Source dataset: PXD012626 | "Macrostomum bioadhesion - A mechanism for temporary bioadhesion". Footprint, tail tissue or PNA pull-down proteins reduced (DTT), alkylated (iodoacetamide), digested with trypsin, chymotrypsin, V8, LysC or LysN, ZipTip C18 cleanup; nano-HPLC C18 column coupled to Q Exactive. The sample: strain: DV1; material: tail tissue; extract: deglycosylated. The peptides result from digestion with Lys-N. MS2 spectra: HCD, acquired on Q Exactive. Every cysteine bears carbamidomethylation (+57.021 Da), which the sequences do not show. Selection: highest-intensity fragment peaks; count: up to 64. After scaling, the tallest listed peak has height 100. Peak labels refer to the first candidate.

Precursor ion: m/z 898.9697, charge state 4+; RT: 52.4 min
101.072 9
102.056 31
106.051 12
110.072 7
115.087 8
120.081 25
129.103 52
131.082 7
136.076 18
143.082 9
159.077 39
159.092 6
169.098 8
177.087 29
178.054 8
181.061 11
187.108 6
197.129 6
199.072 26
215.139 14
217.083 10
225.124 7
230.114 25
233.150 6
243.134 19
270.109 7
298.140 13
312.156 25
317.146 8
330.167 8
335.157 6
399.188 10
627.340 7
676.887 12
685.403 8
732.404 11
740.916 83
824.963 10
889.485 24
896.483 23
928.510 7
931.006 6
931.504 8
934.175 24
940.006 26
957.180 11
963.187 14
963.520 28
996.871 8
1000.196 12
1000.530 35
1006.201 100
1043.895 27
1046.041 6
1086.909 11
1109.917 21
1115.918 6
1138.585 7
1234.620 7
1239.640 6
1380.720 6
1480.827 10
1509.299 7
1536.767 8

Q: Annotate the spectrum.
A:
  106.05 y1 +S
  177.09 y2 +A
  335.16 y4 +SA
  1234.62 y23++
  676.89 b12++
  1480.83 b13 +Q
  740.92 b13++
  824.96 b15++ +PA
  889.49 b16++ +E
  940.01 b17++ +T
  1046.04 b19++ +PD
  896.48 b24+++
  934.18 b25+++ +L
  963.19 b26+++ +S
  1006.20 b27+++ +E
  1043.90 b28+++ +L
  1086.91 b29+++ +E
  1115.92 b30+++ +S
  159.08 y2-H2O
  230.11 y3-H2O
  317.15 y4-H2O
  732.40 b13-NH3++
  931.01 b17-H2O++
  115.09 AA-CO internal
  143.08 AA internal
  169.10 PA internal
  199.07 SE-H2O internal
  215.14 EL-CO internal
  217.08 SE internal
  225.12 EL-H2O internal
  243.13 EL internal
  298.14 PAE internal
  312.16 VET-H2O internal
  330.17 VET internal
  399.19 PAET internal
  101.07 Q immonium
  102.06 E immonium
  931.50 b17-H2O++ isotope
  963.52 b26+++ isotope

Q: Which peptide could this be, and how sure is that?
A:
1. KLNNVETRLGNLQPAETPDQLRAQLSELESAAS [99%]